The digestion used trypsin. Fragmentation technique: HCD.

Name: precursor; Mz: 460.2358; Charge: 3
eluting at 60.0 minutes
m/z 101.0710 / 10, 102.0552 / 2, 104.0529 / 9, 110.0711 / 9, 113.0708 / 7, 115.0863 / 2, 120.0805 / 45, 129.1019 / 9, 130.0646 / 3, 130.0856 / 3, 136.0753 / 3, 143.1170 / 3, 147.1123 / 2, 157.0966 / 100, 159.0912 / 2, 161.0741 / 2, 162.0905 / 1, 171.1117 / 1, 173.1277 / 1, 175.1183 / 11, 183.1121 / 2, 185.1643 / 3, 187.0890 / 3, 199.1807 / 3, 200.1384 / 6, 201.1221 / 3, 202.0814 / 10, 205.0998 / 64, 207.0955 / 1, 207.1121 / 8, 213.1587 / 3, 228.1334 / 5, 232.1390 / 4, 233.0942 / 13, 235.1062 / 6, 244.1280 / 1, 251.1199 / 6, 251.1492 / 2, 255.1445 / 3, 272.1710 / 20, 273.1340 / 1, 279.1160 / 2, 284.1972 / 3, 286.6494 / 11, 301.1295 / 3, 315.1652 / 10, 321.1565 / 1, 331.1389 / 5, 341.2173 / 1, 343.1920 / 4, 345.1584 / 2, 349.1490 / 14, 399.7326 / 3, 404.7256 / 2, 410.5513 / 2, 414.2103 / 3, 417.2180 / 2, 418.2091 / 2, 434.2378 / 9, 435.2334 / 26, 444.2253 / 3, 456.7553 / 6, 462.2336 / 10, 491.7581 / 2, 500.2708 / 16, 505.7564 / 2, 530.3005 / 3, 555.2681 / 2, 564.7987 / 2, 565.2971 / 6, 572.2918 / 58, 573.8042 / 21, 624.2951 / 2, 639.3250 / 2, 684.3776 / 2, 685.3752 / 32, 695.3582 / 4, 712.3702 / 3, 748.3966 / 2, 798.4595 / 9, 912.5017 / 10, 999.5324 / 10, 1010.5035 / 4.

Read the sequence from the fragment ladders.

In neutral form, the 3+ precursor at m/z 460.2358 has a mass of 1377.686 Da.

From a start of water plus a proton (19.018), the y ions read from the C-terminal end:
y1 175.1183: +156.1005 = R
y2 272.1710: +97.0527 = P
y3 435.2334: +163.0624 = Y
y4 572.2918: +137.0584 = H
y5 685.3752: +113.0834 = L/I
y6 798.4595: +113.0843 = L/I
y7 912.5017: +114.0422 = N
y8 999.5324: +87.0307 = S
From the final y ion to the full peptide (MH+): 379.16 = an open gap

What the steps support is (379.16 Da)SNLLHYPR; they leave the rest open. I and L are not distinguished.

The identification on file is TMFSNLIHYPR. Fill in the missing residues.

- TMF: calculated 379.157, observed 379.16
The peptide's calculated mass is 1377.686 Da.

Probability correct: 99%
Annotation: y1 (175.1183), y2 (272.1710), y3 (435.2334), y4 (572.2918), y4++ (286.6494), y5 (685.3752), y5++ (343.1920), y6 (798.4595), y6++ (399.7326), y7 (912.5017), y7++ (456.7553), y8 (999.5324), y8++ (500.2708), y9++ (573.8042), y10++ (639.3250), b2 (233.0942), y2-NH3 (255.1445), y3-NH3 (418.2091), y4-NH3 (555.2681), y8-NH3++ (491.7581), y9-H2O++ (564.7987), a2 (205.0998), int. NL-CO (200.1384), int. SN (202.0814), int. FS-CO (207.1121), int. NL (228.1334), int. FS (235.1062), int. MF-CO (251.1199), int. IH (251.1492), int. HY-CO (273.1340), int. MF (279.1160), int. HY (301.1295), int. SNL (315.1652), int. FSN-H2O (331.1389), int. NLI (341.2173), int. FSN (349.1490), int. IHY (414.2103), int. FSNL (462.2336), imm M (104.0529), imm H (110.0711), imm F (120.0805), imm Y (136.0753)